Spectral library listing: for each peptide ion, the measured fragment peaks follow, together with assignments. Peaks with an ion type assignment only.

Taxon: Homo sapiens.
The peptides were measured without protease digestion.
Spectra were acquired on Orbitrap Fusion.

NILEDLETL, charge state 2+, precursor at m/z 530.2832
84.043=5% [immonium E-H2O];
86.096=98% [immonium L/I];
88.039=4% [immonium D];
102.055=12% [immonium E];
132.102=69% [y1];
200.139=96% [a2];
201.123=8% [internal-DL-CO];
215.139=15% [y2-H2O];
228.134=54% [b2];
229.118=5% [internal-DL];
233.150=93% [y2];
243.134=15% [internal-LE];
245.077=5% [internal-ED];
340.150=5% [internal-LED-H2O];
341.218=18% [b3];
344.181=7% [y3-H2O];
358.161=36% [internal-LED];
362.192=5% [y3];
470.261=13% [b4];
471.246=6% [internal-ILED];
487.204=5% [internal-EDLE];
567.278=3% [b5-H2O];
568.262=5% [b5-NH3];
572.294=6% [y5-H2O];
585.288=28% [b5];
590.304=4% [y5];
670.375=5% [a6];
681.345=5% [b6-NH3];
698.373=27% [b6];
701.335=18% [y6-H2O];
719.346=5% [y6];
799.420=6% [a7];
809.403=5% [b7-H2O];
810.389=25% [b7-NH3];
814.418=56% [y7-H2O];
827.414=89% [b7];
832.428=27% [y7];
910.450=16% [b8-H2O];
911.440=19% [b8-NH3];
928.461=100% [b8];
1059.559=17% [p]
Certainty: 0.99

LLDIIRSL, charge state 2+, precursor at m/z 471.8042
86.096=51% [immonium L/I];
132.102=3% [y1];
199.181=25% [a2];
201.124=4% [y2-H2O];
219.134=1% [y2];
227.176=15% [b2];
229.119=3% [internal-LD];
342.203=6% [b3];
358.209=3% [y3-NH3];
375.236=4% [y3];
415.261=1% [y7++];
427.294=1% [a4];
455.286=2% [b4];
488.320=12% [y4];
498.303=1% [internal-DIIR];
601.404=13% [y5];
716.431=100% [y6];
724.475=2% [b6];
811.501=1% [b7];
829.512=14% [y7];
942.599=47% [p]
Certainty: 0.99